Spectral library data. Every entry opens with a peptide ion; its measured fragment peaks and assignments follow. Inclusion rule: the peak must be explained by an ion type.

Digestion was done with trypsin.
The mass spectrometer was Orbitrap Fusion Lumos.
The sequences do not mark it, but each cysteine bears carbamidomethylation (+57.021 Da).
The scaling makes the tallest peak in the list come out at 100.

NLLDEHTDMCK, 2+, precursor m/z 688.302
{110.071, 14.91} (Imm-H)
{129.102, 14.08} (y1-H2O)
{147.112, 17.35} (y1)
{200.139, 100.00} (a2)
{228.134, 27.40} (b2)
{307.143, 21.30} (y2)
{368.157, 12.82} (internal-EHT)
{451.673, 8.82} (y7-H2O(2+))
{791.317, 23.31} (y6)
{1035.384, 33.72} (y8)
{1148.465, 28.79} (y9)
P(correct): 0.99